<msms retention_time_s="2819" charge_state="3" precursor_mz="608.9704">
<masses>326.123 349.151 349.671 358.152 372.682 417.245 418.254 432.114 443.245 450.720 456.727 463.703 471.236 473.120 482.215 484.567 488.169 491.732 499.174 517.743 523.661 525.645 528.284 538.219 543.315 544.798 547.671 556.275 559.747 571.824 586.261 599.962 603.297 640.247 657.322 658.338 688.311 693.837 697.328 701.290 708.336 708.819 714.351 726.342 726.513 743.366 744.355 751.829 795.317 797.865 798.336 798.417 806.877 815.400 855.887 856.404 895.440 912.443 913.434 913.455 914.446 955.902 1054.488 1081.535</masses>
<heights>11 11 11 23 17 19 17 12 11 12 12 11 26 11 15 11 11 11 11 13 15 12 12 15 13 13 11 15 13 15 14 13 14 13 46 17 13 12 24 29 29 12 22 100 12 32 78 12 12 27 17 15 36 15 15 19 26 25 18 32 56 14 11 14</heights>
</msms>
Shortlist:
  IVYGHLDDPASQ[Ammonia-loss]EIER | 0.75
Neutral mass: 1823.889 Da
Ion assignments:
- internal YGH, 358.152
- y6^2, 372.682
- y3, 417.245
- y8^2, 456.727
- internal YGHL, 471.236
- y4-H2O, 528.284
- precursor-NH3^3, 603.297
- y5, 657.322
- y12-NH3^2, 688.311
- y6-H2O, 726.342
- y6, 744.355
- y14-H2O^2, 797.865
- b7, 798.417
- y14^2, 806.877
- y7, 815.400
- y15^2, 856.404
- b8-H2O, 895.440
- y8, 912.443
- b8, 913.434
- b10, 1081.535

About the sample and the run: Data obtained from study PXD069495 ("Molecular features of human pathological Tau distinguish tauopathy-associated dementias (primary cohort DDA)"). Material from Homo sapiens was analysed. Digest: trypsin. Measured on timsTOF Pro.